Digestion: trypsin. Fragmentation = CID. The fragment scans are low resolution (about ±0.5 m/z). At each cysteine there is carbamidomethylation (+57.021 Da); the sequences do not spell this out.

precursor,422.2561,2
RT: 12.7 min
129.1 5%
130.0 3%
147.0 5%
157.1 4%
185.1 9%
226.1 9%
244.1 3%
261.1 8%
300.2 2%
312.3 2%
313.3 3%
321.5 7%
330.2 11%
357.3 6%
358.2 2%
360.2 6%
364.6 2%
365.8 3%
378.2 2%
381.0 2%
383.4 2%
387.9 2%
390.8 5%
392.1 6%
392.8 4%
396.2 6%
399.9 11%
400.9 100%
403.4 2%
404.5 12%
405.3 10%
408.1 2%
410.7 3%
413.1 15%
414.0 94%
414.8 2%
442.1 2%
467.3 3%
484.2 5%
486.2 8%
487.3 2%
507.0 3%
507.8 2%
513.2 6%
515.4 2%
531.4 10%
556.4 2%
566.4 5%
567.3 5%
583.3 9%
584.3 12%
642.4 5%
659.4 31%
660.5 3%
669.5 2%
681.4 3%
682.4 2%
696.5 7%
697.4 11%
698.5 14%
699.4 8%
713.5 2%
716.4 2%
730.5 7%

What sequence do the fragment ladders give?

Precursor: m/z 422.2561; charge: 2+; neutral mass: 842.498 Da.

In the y series, reading runs from the C-terminus and begins at water plus a proton (19.018):
y1 147.0: +128.0 = K/Q
y2 261.1: +114.1 = N
y3 360.2: +99.1 = V
y? 531.4: +171.2 = a gap (could be G + N, in either order)
y? 659.4: +128.0 = K/Q
y? 730.5: +71.1 = A
From the last y ion up to MH+: 113.0 = L/I

b series, read from the N-terminus, beginning at a proton (1.007):
b2 185.1: +184.1 = a gap (could be A + L/I, or P + S, in either order)
b3 313.3: +128.2 = K/Q
b? 484.2: +170.9 = a gap (could be G + N, in either order)
b? 583.3: +99.1 = V
b? 697.4: +114.1 = N
Between the last b ion and the whole peptide (MH+ - H2O): 128.1 = K/Q

Putting the steps together: LA(K/Q)(170.9 Da)VN(K/Q). This is not a full sequence. L is written for L/I.

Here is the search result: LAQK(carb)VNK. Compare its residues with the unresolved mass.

K(carb) weighs 171.101, for the gap of 170.9.
Peptide mass: 842.497 Da (calculated).

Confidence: very likely, 90%
Fragment annotation:
m/z 147.0: y1
m/z 261.1: y2
m/z 360.2: y3
m/z 531.4: y4
m/z 659.4: y5
m/z 330.2: y5^2+
m/z 730.5: y6
m/z 185.1: b2
m/z 313.3: b3
m/z 484.2: b4
m/z 583.3: b5
m/z 697.4: b6
m/z 129.1: y1-18
m/z 244.1: y2-17
m/z 642.4: y5-17
m/z 713.5: y6-17
m/z 467.3: b4-17
m/z 566.4: b5-17
m/z 157.1: a2
m/z 413.1: precursor-18^2+
m/z 660.5: y5 isotope